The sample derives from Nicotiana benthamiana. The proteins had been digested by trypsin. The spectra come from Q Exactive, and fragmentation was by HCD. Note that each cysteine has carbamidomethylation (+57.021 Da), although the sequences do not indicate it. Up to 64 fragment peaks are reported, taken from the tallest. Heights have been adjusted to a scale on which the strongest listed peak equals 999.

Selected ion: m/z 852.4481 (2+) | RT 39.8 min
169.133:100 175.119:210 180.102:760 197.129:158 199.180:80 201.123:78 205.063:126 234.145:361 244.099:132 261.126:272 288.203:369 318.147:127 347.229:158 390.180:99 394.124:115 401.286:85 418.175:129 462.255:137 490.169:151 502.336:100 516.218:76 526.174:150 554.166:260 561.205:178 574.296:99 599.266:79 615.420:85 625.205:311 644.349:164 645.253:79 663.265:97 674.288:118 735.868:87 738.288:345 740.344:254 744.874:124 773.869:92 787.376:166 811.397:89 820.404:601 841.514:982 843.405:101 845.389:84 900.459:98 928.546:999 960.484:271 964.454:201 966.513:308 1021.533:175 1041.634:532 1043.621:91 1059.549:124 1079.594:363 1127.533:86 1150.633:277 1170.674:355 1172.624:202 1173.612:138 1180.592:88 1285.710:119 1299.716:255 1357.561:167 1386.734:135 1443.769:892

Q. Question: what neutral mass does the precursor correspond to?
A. M = (m/z − 1.00728) × 2 = 1702.882 Da.

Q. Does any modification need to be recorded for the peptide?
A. Yes, specifically oxidation on M2.

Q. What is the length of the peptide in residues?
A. It contains 15 residues.

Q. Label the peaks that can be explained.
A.
y8: 928.55
y7: 841.51
y13: 1443.77
y9: 1041.63
y2: 288.20
y10: 1170.67
b2: 261.13
y11: 1299.72
y1: 175.12
b2-CH4SO: 197.13
b3: 318.15
y4: 502.34
b6: 663.27
y5: 615.42
y3: 401.29
b6-H2O: 645.25
b6-CH4SO: 599.27

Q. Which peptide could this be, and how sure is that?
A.
1. LM[Oxidation]GSEELSPELTILR, probability 99%

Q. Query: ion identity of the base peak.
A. The peak at m/z 928.546 is y8: the last 8 residues (SPELTILR), charge 1+.

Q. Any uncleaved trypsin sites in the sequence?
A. None present.

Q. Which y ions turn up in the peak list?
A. y1, y2, y3, y4, y5, y7, y8, y9, y10, y11 and y13.

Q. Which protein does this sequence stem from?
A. LOW QUALITY PROTEIN: protein transport protein SEC31 homolog B-like (LOC107774522, A0A1S3YC29, Nicotiana tabacum), residues 758 to 772.